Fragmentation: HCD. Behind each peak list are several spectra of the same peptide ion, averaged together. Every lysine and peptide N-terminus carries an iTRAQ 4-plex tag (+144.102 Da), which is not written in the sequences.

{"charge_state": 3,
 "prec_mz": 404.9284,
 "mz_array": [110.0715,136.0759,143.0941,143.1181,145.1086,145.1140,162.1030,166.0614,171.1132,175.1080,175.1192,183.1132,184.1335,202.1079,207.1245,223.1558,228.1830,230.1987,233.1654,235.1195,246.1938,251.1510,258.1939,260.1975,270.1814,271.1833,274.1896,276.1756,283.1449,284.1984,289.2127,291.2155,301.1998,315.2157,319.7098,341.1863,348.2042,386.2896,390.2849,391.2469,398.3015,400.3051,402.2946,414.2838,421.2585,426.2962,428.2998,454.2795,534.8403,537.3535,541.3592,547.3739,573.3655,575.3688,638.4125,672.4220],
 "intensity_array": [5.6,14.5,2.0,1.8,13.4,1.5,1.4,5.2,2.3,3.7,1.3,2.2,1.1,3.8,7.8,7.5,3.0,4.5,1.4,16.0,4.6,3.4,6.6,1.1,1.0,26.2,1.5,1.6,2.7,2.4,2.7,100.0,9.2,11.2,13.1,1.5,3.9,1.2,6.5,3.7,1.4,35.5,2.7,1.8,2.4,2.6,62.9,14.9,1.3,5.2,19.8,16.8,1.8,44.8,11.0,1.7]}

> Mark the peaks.
y1 +K	291.2155
y3 +HI	541.3592
y3++	271.1833
y4 +P	638.4125
y4++	319.7098
b1 +L	258.1939
b2 +G	315.2157
b3 +L	428.2998
b4 +F	575.3688
b5 +P	672.4220
y1-NH3	274.1896
y2-H2O	386.2896
a1	230.1987
a3	400.3051
a4	547.3739
int. GL-CO	143.1181
int. GL	171.1132
int. PH-CO	207.1245
int. HI-CO	223.1558
int. PH	235.1195
int. HI	251.1510
int. PHI	348.2042
immonium H	110.0715
intact tag	145.1086

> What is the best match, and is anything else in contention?
1. LGLFPHIK (99%)

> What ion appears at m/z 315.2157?
The peak at m/z 315.2157 is b2: the first 2 residues (LG), charge 1+.

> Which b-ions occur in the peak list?
b1, b2, b3, b4 and b5.